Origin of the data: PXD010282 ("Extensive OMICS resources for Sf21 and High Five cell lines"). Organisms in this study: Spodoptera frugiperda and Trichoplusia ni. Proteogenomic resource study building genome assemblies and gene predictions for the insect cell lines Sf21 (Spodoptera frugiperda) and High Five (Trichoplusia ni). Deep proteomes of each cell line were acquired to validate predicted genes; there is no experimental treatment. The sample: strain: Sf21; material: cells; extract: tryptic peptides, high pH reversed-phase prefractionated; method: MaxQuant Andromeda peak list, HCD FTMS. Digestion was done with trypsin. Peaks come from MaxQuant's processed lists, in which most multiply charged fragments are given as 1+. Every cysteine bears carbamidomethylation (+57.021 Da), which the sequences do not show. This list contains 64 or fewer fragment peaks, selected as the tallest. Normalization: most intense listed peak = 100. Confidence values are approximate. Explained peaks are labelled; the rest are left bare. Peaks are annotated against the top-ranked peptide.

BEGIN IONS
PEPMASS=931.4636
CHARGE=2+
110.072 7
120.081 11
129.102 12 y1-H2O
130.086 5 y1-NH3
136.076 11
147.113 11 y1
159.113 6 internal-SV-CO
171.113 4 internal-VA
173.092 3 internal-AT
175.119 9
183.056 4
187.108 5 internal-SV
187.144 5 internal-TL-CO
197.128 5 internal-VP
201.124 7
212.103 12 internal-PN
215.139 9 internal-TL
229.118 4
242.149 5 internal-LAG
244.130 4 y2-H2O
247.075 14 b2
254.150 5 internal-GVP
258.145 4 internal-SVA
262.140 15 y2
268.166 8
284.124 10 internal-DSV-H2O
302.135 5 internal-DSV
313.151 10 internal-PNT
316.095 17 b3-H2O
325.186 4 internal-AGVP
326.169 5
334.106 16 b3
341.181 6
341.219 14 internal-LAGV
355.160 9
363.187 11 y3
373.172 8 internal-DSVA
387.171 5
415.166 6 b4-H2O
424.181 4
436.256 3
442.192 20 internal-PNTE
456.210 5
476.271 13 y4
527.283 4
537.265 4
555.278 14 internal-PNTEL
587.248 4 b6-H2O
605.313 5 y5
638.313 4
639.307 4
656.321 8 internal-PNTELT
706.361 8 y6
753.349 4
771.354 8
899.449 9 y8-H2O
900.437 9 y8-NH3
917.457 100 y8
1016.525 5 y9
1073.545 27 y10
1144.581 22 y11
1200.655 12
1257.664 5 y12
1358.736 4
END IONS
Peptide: MDSVATLAGVPNTELTN(+0.98)K, very strong, 99%
Formula: C78H132N20O30S | Theoretical neutral mass: 1860.9139 Da | Precursor mass error: -0.7 ppm | Bonds covered: 13 of 17 | Protein match: Probable elongation factor 1-delta isoform X1 (LOC118279562, A0A2H1WYK3) | Precursor neutral mass: 1860.913 Da | Residues whose order the peaks leave open: M1-D2, V4-T6, P11-N12